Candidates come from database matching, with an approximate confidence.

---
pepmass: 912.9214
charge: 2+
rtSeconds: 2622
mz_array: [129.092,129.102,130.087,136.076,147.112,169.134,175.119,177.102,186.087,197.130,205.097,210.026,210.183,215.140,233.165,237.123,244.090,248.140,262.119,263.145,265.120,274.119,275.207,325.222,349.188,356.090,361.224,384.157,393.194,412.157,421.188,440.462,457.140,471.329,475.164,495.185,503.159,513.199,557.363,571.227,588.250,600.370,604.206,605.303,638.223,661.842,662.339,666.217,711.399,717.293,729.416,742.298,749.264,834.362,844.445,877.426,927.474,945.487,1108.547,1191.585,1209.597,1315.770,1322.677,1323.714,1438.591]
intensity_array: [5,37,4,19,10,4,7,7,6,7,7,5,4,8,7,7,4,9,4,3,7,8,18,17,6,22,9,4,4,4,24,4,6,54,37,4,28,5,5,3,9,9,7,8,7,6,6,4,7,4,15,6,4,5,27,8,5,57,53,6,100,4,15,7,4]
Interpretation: GFC(triox)FITYTDEEPVKK - 90%
Modified residues: trioxidation on C3; Precursor error: -0.3 ppm; Backbone bonds with an ion: 12 of 14; Protein match: Heterogeneous nuclear ribonucleoprotein D-like (HNRNPDL, O14979); Taxon: Homo sapiens; Observed mass: 1823.828 Da; Order not shown by the fragments: G1-F2, P12-V13
Peak annotations:
| m/z | ion |
|---|---|
| 147.11 | y1 |
| 275.21 | y2 |
| 471.33 | y4 |
| 600.37 | y5 |
| 729.42 | y6 |
| 844.45 | y7 |
| 945.49 | y8 |
| 1108.55 | y9 |
| 1209.60 | y10 |
| 605.30 | y10^2 |
| 1322.68 | y11 |
| 661.84 | y11^2 |
| 205.10 | b2 |
| 356.09 | b3 |
| 503.16 | b4 |
| 717.29 | b6 |
| 129.10 | y1-H2O |
| 130.09 | y1-NH3 |
| 711.40 | y6-H2O |
| 927.47 | y8-H2O |
| 1191.59 | y10-H2O |
| 177.10 | a2 |
| 475.16 | a4 |
| 169.13 | int PV-CO |
| 197.13 | int PV |
| 215.14 | int IT |
| 237.12 | int TY-CO |
| 265.12 | int TY |
| 325.22 | int PVK |
| 513.20 | int C(triox)FIT |
| 136.08 | imm. Y |
| 662.34 | y11^2+i |

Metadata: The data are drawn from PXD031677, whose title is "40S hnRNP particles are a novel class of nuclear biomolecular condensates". This sample is of Homo sapiens origin. The proteins underwent trypsin digestion.